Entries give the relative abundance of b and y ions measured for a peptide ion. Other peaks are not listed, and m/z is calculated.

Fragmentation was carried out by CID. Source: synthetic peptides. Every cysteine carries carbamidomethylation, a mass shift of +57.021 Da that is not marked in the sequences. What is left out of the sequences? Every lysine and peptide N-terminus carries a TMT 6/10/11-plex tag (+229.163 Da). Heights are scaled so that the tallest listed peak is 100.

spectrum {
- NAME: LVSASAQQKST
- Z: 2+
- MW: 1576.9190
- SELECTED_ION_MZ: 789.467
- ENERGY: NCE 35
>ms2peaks
758.461  100 b6
686.422  81 b9(2+)
687.424  58 b5
343.254  50 b1
442.323  36 b2
1136.611  30 y9
600.392  27 b4
529.355  25 b3
978.542  23 y7
1235.679  17 y10
564.355  15 y3
692.414  15 y4
891.510  14 y6
1049.579  12 y8
820.473  10 y5
886.520  10 b7
1014.578  9 b8
729.938  7 b10(2+)
618.343  3 y10(2+)
446.258  2 y6(2+)
}

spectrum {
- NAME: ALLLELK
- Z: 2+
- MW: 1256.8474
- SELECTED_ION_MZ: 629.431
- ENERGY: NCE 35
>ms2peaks
527.375  100 b3
731.486  94 y4
769.502  76 b5
489.360  73 y2
618.402  72 y3
414.291  70 b2
844.570  69 y5
957.655  47 y6
376.276  46 y1
640.460  41 b4
301.207  40 b1
882.586  30 b6
}

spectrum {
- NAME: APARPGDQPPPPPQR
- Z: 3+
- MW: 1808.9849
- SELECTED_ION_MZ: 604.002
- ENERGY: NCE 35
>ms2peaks
447.753  100 b7(2+)
916.500  27 y8
511.783  24 b8(2+)
625.398  24 b4
593.304  17 y11(2+)
788.441  17 y7
755.400  15 y14(2+)
818.444  15 b14(2+)
594.336  11 y5
1185.601  11 y11
301.207  8 b1
691.389  8 y6
560.309  4 b9(2+)
608.835  4 b10(2+)
657.362  4 b11(2+)
313.203  3 b4(2+)
398.260  3 b2
400.230  3 y3
175.119  2 y1
394.724  2 y7(2+)
497.283  2 y4
705.888  2 b12(2+)
894.500  2 b7
346.198  1 y6(2+)
469.297  1 b3
1022.558  1 b8
}

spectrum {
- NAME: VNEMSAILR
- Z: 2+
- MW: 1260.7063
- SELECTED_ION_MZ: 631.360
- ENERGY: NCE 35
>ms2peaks
933.482  100 y8
974.518  94 b7
861.434  80 b6
690.397  64 y6
1087.602  61 b8
572.324  58 b3
329.239  33 b1
790.397  21 b5
703.365  17 b4
443.282  16 b2
819.439  16 y7
559.356  13 y5
472.324  7 y4
288.203  6 y2
401.287  4 y3
}

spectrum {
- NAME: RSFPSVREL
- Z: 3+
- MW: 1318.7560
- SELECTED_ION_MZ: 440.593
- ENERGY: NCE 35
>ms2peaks
402.732  100 b5(2+)
603.346  7 y5
700.399  5 y6
237.155  3 b2(2+)
350.703  3 y6(2+)
594.838  3 b8(2+)
193.639  2 b1(2+)
310.690  2 b3(2+)
452.266  2 b6(2+)
516.314  1 y4
530.317  1 b7(2+)
}

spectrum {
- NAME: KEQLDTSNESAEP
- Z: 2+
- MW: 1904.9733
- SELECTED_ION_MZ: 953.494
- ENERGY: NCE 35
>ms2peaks
895.962  100 b12(2+)
752.406  12 b9(2+)
831.441  12 b11(2+)
795.922  7 b10(2+)
1072.640  6 b5
587.428  2 b1
687.885  2 b8(2+)
716.471  1 b2
844.529  1 b3
}

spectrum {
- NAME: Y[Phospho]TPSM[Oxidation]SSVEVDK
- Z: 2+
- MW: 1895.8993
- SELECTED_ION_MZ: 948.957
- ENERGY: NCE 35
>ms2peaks
376.276  100 y1
1521.638  83 b11
1323.666  42 y10
719.414  36 y4
590.371  33 y3
905.368  29 b5
574.248  28 b2
473.200  26 b1
1406.611  26 b10
491.303  25 y2
992.400  25 b6
1307.543  24 b9
1424.714  19 y11
818.482  14 y5
758.332  7 b4
1139.582  7 y8
1178.500  5 b8
1226.614  4 y9
671.300  3 b3
712.861  3 y11(2+)
}

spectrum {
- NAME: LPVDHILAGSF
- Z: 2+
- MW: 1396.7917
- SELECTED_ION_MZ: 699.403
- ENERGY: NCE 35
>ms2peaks
544.837  100 b8(2+)
509.318  99 b7(2+)
396.234  65 b5(2+)
452.776  65 b6(2+)
616.864  49 b10(2+)
573.348  46 b9(2+)
904.545  34 b6
654.402  28 b4
791.461  23 b5
494.261  12 y5
1017.629  12 b7
343.254  8 b1
1055.552  8 y10
539.375  5 b3
744.404  3 y7
310.140  2 y3
381.177  2 y4
859.431  2 y8
1088.667  2 b8
253.118  1 y2
}

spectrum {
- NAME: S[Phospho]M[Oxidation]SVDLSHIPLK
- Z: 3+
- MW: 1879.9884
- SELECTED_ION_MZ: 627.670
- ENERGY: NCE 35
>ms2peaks
586.413  100 y3
648.299  50 b9(2+)
591.757  32 b8(2+)
376.276  10 y1
518.839  6 y7(2+)
699.497  6 y4
576.353  5 y8(2+)
845.331  5 b5
489.360  3 y2
958.415  3 b6
544.204  2 b2
753.367  2 b11(2+)
1045.447  2 b7
293.710  1 y3(2+)
418.781  1 y5(2+)
669.403  1 y10(2+)
696.825  1 b10(2+)
730.304  1 b4
742.921  1 y11(2+)
}